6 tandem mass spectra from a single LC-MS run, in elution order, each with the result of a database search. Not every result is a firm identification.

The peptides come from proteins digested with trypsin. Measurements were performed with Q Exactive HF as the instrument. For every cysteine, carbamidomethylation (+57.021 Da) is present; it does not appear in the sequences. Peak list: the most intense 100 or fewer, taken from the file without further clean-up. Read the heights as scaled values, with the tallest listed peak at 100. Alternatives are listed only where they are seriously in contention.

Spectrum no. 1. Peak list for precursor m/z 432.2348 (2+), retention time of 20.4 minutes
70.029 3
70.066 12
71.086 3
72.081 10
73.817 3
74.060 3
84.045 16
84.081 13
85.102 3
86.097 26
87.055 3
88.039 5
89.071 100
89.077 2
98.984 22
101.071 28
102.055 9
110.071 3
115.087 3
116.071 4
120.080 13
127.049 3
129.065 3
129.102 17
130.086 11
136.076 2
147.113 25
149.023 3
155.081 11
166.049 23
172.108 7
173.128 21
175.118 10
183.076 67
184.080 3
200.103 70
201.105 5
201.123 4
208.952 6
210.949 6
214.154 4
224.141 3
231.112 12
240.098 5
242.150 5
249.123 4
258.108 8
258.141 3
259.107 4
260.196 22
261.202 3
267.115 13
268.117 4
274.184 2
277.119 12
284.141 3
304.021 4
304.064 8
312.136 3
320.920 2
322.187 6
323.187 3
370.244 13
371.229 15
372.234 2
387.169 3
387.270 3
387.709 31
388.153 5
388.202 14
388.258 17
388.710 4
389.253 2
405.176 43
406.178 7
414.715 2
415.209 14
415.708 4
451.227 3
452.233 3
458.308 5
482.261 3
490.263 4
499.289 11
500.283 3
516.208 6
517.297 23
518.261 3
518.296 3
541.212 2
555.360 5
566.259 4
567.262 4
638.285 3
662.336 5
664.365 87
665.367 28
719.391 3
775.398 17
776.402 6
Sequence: AQFEQLK (very likely, 85%)
Cleavages seen: 5 of 6
Labelled peaks: 84.045 -> imm. E-H2O; 84.081 -> imm. K-NH3; 86.097 -> imm. L/I; 101.071 -> imm. Q; 102.055 -> imm. E; 120.080 -> imm. F; 129.102 -> y1-H2O; 130.086 -> y1-NH3; 147.113 -> y1; 172.108 -> a2; 183.076 -> b2-NH3; 184.080 -> b2-NH3 13C; 200.103 -> b2; 201.105 -> b2 13C; 214.154 -> QL-CO internal; 240.098 -> EQ-H2O internal; 242.150 -> QL internal; 249.123 -> FE-CO internal; 258.108 -> EQ internal; 259.107 -> FE-H2O internal; 260.196 -> y2; 261.202 -> y2 13C; 277.119 -> FE internal; 370.244 -> y3-H2O; 371.229 -> y3-NH3; 372.234 -> y3-NH3 13C; 387.709 -> y6-H2O^2; 388.202 -> y6-NH3^2; 388.258 -> y3; 405.176 -> QFE internal; 406.178 -> QFE internal 13C; 499.289 -> y4-H2O; 517.297 -> y4; 518.261 -> FEQL internal; 518.296 -> y4 13C; 664.365 -> y5; 665.367 -> y5 13C; 775.398 -> y6-NH3; 776.402 -> y6-NH3 13C

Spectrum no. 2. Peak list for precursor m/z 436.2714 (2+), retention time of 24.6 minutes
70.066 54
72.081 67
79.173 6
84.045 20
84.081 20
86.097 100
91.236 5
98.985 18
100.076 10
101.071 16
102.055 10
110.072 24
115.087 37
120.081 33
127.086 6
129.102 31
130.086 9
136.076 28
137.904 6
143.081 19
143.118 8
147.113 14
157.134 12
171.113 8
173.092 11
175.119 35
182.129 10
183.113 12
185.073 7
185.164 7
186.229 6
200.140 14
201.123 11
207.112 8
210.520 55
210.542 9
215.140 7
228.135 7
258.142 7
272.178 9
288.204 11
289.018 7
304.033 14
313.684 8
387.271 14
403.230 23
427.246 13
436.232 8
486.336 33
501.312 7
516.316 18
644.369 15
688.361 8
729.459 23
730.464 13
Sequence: VSALNVLR (likely, 65%); else AAGSVVLVR (long shot, 5%)
The evidence is split between these peptides.
Labelled peaks (best match): 72.081 -> imm. V; 86.097 -> imm. L/I; 175.119 -> y1; 258.142 -> b3; 288.204 -> y2; 387.271 -> y3; 501.312 -> y4

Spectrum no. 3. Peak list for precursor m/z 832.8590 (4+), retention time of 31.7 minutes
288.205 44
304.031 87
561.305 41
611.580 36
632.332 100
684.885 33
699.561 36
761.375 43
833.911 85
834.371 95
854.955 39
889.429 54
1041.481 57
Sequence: TAM[Oxidation]STPHVAEPAENEQDEQDENGAEASADLR (toss-up, 60%)
Labelled peaks: 288.205 -> y2; 561.305 -> y5; 632.332 -> y6; 761.375 -> y7; 889.429 -> y9; 1041.481 -> b10

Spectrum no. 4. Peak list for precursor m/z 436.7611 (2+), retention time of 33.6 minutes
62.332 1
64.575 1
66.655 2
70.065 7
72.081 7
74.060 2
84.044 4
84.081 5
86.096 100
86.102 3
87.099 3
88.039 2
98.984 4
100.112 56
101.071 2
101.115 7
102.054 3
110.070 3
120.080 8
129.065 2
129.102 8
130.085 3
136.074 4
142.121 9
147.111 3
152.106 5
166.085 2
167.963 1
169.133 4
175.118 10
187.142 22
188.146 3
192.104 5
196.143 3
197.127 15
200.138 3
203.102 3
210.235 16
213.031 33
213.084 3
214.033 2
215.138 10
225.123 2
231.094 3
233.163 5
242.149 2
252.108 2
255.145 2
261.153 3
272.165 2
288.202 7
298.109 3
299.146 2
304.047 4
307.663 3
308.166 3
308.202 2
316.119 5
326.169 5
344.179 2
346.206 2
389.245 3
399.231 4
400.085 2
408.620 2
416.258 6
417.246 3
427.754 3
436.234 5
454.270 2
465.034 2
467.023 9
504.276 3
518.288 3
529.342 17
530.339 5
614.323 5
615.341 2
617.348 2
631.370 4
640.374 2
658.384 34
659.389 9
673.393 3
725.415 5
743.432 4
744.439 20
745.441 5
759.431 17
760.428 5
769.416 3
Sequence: LTELQLR (very likely, 90%)
Cleavages seen: 6 of 6
Labelled peaks: 74.060 -> imm. T; 84.044 -> imm. E-H2O; 86.096 -> imm. L/I; 87.099 -> imm. L/I 13C; 101.071 -> imm. Q; 102.054 -> imm. E; 175.118 -> y1; 187.142 -> a2; 188.146 -> a2 13C; 197.127 -> b2-H2O; 203.102 -> TE-CO internal; 213.084 -> TE-H2O internal; 215.138 -> b2; 231.094 -> TE internal; 242.149 -> LQ internal; 288.202 -> y2; 326.169 -> b3-H2O; 344.179 -> b3; 399.231 -> y3-NH3; 416.258 -> y3; 427.754 -> p-H2O^2; 529.342 -> y4; 640.374 -> y5-H2O; 658.384 -> y5; 659.389 -> y5 13C; 759.431 -> y6; 760.428 -> y6 13C

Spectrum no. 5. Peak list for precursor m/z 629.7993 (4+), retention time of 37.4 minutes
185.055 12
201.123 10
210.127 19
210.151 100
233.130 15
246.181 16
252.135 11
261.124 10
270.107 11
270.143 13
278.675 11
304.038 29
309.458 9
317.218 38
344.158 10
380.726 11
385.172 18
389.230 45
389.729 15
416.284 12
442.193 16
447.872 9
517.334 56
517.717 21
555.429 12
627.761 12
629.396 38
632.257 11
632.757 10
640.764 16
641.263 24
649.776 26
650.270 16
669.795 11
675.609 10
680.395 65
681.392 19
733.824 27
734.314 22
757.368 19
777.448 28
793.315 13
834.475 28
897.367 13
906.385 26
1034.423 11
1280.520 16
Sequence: DNGDGTHTVHYTPATDGPYTVAVK (very likely, 90%)
Cleavages seen: 11 of 23
Labelled peaks: 201.123 -> TV internal; 233.130 -> PY-CO internal; 246.181 -> y2; 252.135 -> TPA-H2O internal; 261.124 -> PY internal; 270.107 -> DGP internal; 270.143 -> TPA internal; 317.218 -> y3; 385.172 -> PATD internal; 389.230 -> y7^2; 389.729 -> y7^2 13C; 416.284 -> y4; 442.193 -> PATDG internal; 517.334 -> y5; 517.717 -> b10^2; 640.764 -> b12-H2O^2; 641.263 -> b12-NH3^2; 649.776 -> b12^2; 680.395 -> y6; 733.824 -> b14^2; 777.448 -> y7; 834.475 -> y8; 897.367 -> b9; 1034.423 -> b10; 1280.520 -> b12-H2O

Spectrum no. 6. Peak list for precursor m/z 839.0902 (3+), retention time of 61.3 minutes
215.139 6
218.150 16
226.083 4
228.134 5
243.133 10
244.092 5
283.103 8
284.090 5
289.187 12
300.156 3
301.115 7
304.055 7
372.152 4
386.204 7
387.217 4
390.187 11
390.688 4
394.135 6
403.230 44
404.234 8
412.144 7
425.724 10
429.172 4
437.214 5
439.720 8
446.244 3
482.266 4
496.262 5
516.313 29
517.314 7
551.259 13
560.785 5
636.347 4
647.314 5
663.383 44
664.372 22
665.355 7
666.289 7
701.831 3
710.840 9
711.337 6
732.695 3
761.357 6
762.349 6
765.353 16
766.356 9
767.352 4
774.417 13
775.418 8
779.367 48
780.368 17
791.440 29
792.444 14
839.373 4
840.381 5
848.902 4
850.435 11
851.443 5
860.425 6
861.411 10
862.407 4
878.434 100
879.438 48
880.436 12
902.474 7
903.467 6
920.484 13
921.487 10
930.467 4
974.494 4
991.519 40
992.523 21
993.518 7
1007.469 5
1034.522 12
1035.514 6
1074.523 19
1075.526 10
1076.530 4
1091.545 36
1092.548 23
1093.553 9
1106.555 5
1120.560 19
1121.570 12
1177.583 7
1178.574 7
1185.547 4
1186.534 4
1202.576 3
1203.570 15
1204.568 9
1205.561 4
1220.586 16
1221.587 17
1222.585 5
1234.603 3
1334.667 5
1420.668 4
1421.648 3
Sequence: no reliable match